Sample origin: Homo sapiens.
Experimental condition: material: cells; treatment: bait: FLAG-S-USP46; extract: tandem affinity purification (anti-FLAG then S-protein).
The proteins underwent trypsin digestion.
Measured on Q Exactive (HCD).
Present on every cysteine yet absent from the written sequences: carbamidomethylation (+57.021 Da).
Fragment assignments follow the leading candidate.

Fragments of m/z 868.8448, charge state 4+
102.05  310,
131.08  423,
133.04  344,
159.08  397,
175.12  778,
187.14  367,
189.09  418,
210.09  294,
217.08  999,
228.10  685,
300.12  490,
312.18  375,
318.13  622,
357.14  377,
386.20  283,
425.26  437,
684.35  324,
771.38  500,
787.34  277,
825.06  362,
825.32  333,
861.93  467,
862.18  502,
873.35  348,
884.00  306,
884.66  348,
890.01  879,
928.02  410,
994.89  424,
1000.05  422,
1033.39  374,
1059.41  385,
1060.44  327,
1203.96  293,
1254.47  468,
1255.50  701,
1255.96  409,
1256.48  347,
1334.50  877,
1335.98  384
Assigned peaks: 102.05 imm(E) | 131.08 a2 | 133.04 imm(C(cam)) | 159.08 b2 | 175.12 y1 | 189.09 int TS | 217.08 int SE | 228.10 b3-H2O | 300.12 int TSE-H2O | 312.18 y2 | 318.13 int TSE | 357.14 b4-H2O | 386.20 y6^2+ | 425.26 y3 | 684.35 y5 | 771.38 y6 | 787.34 b8-H2O | 873.35 y14^2+ | 890.01 y21^3+ | 994.89 y16^2+ | 1033.39 y25^3+ | 1059.41 y17^2+ | 1060.44 y8 | 1203.96 y19^2+ | 1254.47 y20^2+ | 1334.50 y21^2+
Likeliest peptide: GTSETDTICTCEEGWHCTSEACESCVLHR
Match confidence: good, 90%
Next best: n/a
PTMs: only the fixed ones | Molecular formula: C136H210N42O55S5 | Calculated monoisotopic mass: 3471.3530 Da | Mass error: -0.8 ppm | Share of listed intensity explained: 69% | Backbone bonds with an ion: 14 of 28 | Protein: Tumor necrosis factor receptor superfamily member 5 (CD40, P25942) | Organism: Homo sapiens | Measured neutral mass: 3471.350 Da